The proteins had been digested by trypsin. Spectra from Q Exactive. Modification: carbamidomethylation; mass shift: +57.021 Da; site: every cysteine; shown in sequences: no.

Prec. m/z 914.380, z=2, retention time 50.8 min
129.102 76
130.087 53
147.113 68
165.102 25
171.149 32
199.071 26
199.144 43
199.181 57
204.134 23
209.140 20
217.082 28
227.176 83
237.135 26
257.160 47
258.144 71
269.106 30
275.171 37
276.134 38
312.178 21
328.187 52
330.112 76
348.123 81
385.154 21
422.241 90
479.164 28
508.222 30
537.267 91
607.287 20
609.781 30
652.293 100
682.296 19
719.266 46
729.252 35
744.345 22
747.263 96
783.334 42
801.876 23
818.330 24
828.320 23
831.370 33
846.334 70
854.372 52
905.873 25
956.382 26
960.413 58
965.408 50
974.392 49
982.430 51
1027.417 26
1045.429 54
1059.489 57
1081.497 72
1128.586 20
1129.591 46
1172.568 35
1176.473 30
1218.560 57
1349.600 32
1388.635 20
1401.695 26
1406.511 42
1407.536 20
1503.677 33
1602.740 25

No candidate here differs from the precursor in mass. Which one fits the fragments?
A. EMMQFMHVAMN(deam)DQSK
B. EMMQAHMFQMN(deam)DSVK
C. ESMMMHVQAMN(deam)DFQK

Choose C, ESMMMHVQAMN(deam)DFQK. b and y ions that find a matching peak: 1 for A, 1 for B and 21 for C.

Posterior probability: 0.99
Interpreted peaks:
y5: 652.293
b6: 747.263
y4: 537.267
y3: 422.241
b3: 348.123
y1-H2O: 129.102
b3-H2O: 330.112
y9: 1081.497
y2-NH3: 258.144
b7: 846.334
y1: 147.113
y10: 1218.560
b9: 1045.429
y1-NH3: 130.087
y7: 854.372
y8: 982.430
y8-NH3: 965.408
b8: 974.392
y2-H2O: 257.160
a6: 719.266
b12: 1406.511
y6: 783.334
int FQ: 276.134
y2: 275.171
b6-H2O: 729.252
y11: 1349.600
y10++: 609.781
int MH: 269.106
b10: 1176.473
b2: 217.082
b4: 479.164
b8-H2O: 956.382
int HV: 237.135
b2-H2O: 199.071
b9-H2O: 1027.417
precursor-NH3++: 905.873
b7-H2O: 828.320
int HV-CO: 209.140